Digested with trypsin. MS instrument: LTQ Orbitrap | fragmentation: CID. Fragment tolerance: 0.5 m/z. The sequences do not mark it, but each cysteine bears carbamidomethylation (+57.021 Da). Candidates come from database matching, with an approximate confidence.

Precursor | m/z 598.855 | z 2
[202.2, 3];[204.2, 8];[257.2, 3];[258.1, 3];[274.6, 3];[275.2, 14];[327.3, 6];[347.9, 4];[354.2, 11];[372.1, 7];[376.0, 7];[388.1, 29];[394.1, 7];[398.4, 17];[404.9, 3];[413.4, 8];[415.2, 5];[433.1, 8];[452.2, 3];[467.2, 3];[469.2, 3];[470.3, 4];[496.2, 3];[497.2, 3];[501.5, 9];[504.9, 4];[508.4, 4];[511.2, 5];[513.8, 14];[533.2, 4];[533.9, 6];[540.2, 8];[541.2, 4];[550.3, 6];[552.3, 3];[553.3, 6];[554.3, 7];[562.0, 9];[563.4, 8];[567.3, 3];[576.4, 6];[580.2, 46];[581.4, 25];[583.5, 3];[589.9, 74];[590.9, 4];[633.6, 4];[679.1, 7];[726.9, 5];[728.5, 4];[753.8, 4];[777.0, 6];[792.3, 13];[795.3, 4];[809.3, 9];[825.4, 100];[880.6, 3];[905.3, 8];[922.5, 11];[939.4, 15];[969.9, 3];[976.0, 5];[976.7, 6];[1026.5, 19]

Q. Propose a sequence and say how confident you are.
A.
1. GLSNPNLIIAGK, confident, 99%

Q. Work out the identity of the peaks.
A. 825.4 = y_8, 589.9 = p-H2O 2+, 388.1 = y_4, 1026.5 = y_10, 939.4 = y_9, 513.8 = y_10 2+, 275.2 = y_3, 792.3 = b_8-NH3, 354.2 = b_4-H2O, 922.5 = b_9, 809.3 = b_8, 501.5 = y_5, 413.4 = y_8 2+, 905.3 = b_9-NH3, 204.2 = y_2, 372.1 = b_4, 452.2 = b_5-NH3, 469.2 = b_5

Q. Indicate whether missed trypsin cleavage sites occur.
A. No, none.

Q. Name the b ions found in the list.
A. b4, b5, b8 and b9.

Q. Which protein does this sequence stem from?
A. Extracellular protein,gamma-D-glutamate-meso-diaminopimelate muropeptidase (lp_3421, F9UUA0), residues 73 to 84.